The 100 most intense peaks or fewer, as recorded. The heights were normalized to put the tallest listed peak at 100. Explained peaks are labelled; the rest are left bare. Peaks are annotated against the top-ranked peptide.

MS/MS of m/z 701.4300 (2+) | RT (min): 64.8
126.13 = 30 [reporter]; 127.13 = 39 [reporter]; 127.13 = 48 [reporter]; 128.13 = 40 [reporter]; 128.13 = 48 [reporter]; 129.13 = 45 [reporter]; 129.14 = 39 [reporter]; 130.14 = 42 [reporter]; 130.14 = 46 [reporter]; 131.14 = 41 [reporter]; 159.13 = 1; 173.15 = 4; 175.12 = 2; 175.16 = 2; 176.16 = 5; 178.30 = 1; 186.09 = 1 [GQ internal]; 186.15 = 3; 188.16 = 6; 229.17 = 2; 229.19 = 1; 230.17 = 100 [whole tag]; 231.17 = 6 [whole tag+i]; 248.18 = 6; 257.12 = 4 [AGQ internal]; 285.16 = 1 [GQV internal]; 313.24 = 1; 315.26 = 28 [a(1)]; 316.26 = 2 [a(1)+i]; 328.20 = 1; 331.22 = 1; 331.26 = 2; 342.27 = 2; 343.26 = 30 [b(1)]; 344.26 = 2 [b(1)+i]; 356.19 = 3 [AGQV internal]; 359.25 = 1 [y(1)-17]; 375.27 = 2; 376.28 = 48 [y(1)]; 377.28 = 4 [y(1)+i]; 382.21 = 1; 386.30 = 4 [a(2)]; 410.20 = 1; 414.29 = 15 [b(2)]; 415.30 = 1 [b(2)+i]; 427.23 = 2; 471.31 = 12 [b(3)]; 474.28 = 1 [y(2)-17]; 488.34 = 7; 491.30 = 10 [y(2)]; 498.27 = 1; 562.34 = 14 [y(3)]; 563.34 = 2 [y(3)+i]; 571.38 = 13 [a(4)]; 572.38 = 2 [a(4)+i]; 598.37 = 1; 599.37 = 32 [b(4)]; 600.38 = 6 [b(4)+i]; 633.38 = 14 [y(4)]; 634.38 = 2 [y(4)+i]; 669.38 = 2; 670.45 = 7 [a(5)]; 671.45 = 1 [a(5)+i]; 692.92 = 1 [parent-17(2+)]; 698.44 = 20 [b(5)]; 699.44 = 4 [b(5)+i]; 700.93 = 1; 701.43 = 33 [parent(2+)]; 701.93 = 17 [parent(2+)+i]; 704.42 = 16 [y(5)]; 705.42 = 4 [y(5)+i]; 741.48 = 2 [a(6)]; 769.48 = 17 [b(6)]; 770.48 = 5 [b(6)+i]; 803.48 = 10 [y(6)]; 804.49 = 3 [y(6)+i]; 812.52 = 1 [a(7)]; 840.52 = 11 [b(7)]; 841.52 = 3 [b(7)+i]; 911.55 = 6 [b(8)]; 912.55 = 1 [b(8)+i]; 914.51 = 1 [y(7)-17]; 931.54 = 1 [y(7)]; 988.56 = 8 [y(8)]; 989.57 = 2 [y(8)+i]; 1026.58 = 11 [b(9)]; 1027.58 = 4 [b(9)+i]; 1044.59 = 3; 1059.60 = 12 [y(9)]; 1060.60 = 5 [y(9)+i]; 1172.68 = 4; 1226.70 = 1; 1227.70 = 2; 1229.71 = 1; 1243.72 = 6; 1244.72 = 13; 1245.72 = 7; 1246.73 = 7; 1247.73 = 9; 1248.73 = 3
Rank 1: [TMT6plex]-IAGQVAAAN[Deamidated]K[TMT6plex], probability 99%
Monoisotopic mass: 1400.8393 Da; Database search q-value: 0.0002; From protein: Small ribosomal subunit protein eS19 (Rps19, Q9CZX8); Position in protein: 134-143; Organism: Mus musculus; Measured neutral mass: 1400.845 Da; Order not shown by the fragments: none

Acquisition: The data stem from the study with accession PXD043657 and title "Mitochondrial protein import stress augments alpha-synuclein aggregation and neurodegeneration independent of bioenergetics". The sample was sourced from Mus musculus. Recorded for this sample: material: spinal cord, Triton X-100 insoluble fraction; extract: 0.5% Triton X-100 insoluble fraction. The peptides result from digestion with trypsin. Instrument used: Orbitrap Fusion Lumos.